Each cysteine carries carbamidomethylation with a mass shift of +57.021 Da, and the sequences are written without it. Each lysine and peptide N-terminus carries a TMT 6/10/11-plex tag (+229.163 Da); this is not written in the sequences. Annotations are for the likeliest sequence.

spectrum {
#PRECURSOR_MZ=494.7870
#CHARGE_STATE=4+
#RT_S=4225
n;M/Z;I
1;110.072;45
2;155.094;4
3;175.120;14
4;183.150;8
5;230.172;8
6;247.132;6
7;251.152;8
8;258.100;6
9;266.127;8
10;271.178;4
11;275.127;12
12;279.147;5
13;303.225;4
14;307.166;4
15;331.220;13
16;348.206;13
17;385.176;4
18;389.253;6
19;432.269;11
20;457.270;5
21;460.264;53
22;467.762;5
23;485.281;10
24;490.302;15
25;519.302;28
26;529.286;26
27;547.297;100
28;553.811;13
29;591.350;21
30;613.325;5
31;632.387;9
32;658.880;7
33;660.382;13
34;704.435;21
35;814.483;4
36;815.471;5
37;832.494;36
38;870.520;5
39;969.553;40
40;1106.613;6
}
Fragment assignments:
- y1, 175.120
- y3, 389.253
- y4, 490.302
- y5, 591.350
- y6, 704.435
- y7, 832.494
- y8, 969.553
- y8²⁺, 485.281
- y9, 1106.613
- y9²⁺, 553.811
- y11²⁺, 658.880
- b1, 331.220
- b2, 460.264
- b3, 547.297
- b4, 660.382
- b6, 870.520
- y2-NH3, 271.178
- y7-H2O, 814.483
- y7-NH3, 815.471
- b3-H2O, 529.286
- a1, 303.225
- a2, 432.269
- a3, 519.302
- a4, 632.387
- int HH-CO, 247.132
- int LH, 251.152
- int HQ, 266.127
- int HH, 275.127
- int PLH, 348.206
- int PLHHQ, 613.325
- Imm-H, 110.072
- intact tag, 230.172
Top hit: TESIPLHHQLTTTLR (high, 99%)
PTMs: only the fixed ones; Elemental formula: C84[13C]4H147N24[15N]O26; Protein match: Transcriptional regulator, GntR family (Dhaf_2626, B8FVE3); Position in protein: 6-20; Observed mass: 1975.119 Da

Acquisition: Sample origin: Desulfitobacterium hafniense DCB-2. Sample conditions: strain: DCB-2; material: cells; extract: OFF-Gel peptide fraction; fraction: 10. The protease used was trypsin. Fragmentation: HCD; instrument: Orbitrap Fusion Lumos.